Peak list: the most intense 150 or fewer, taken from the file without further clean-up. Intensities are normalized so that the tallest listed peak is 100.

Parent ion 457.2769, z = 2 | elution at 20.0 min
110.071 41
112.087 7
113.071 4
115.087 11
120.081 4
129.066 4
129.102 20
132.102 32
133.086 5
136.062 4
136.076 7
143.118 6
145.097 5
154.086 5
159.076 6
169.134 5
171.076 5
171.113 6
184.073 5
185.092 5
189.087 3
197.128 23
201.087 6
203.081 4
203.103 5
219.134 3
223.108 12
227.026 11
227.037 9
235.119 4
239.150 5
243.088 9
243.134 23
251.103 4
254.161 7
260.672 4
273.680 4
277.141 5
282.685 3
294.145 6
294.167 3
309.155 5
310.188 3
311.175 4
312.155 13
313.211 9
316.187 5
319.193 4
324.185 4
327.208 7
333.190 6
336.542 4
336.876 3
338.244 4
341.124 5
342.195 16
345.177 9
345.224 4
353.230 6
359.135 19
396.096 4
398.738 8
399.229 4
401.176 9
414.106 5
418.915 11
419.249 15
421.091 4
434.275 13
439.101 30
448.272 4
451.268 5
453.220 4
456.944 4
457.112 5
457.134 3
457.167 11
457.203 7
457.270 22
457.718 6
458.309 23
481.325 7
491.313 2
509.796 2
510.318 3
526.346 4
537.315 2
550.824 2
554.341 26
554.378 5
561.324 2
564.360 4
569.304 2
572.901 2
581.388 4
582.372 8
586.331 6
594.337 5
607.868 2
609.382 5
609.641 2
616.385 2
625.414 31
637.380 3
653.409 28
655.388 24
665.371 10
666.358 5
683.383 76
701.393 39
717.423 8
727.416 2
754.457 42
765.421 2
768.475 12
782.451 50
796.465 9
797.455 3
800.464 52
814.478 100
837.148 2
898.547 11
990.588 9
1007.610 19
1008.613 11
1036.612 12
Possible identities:
- VPRKTAEI (very high)
Formula: C40H72N12O12
Calculated monoisotopic mass: 912.5393 Da
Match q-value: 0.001
From protein: Inositol hexakisphosphate and diphosphoinositol-pentakisphosphate kinase 2 (PPIP5K2, O43314)
Organism: Homo sapiens
Order taken from the database: none
Peak annotations: 112.087 immonium R-NH3; 132.102 y1; 169.134 a2; 197.128 b2; 243.134 y2-H2O; 282.685 b5-H2O²⁺; 327.208 b6²⁺; 353.230 b3; 398.738 y7-H2O²⁺; 399.229 y7-NH3²⁺; 448.272 precursor-H2O²⁺; 481.325 b4; 554.341 internal PRKTA; 554.378 a5; 561.324 y5; 564.360 b5-H2O; 582.372 b5; 625.414 a6; 653.409 b6; 683.383 internal PRKTAE; 717.423 y6; 754.457 a7; 765.421 b7-NH3; 782.451 b7; 796.465 y7-H2O; 797.455 y7-NH3; 814.478 y7

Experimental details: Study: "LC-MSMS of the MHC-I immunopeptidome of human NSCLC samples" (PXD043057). Species of origin: Homo sapiens. Sample details: material: lung tumor tissue; clinical group: non-small cell lung carcinoma; extract: MHC class I immunoprecipitation (W6/32), eluted peptides. Keep in mind that nobody digested this sample with a protease before measuring it. Instrument = orbitrap.